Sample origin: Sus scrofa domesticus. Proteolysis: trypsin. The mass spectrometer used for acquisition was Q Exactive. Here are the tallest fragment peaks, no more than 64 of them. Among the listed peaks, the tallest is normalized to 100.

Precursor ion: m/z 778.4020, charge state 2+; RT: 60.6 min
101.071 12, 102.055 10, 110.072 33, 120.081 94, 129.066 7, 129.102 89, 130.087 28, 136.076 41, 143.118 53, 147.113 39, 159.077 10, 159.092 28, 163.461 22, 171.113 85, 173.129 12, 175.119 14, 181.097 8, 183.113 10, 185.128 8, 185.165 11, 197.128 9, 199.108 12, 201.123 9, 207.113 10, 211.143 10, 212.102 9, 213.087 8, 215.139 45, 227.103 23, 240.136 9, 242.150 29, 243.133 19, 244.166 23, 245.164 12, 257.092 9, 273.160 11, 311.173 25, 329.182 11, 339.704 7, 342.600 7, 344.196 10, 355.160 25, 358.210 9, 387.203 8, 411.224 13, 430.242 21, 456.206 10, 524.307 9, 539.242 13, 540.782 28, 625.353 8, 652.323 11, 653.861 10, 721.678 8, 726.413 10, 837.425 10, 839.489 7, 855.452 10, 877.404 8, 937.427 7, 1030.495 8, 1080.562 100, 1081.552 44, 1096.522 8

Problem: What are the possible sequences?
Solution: GLASFPEQTTITYK
Assignment confidence: 99%

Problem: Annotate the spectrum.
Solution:
y1: 147.113
y3: 411.224
y4: 524.307
y5: 625.353
y9: 1080.562
y9^2+: 540.782
b2: 171.113
b3: 242.150
b4: 329.182
y1-H2O: 129.102
y1-NH3: 130.087
b4-H2O: 311.173
a2: 143.118
internal AS: 159.077
internal LA: 185.128
internal TI-H2O: 197.128
internal PE-CO: 199.108
internal TI: 215.139
internal PE: 227.103
internal PEQ: 355.160
internal PEQT: 456.206
Q immonium: 101.071
E immonium: 102.055
F immonium: 120.081
Y immonium: 136.076

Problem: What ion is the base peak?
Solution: m/z 1080.562: y9, the last 9 residues (PEQTTITYK), charge 1+.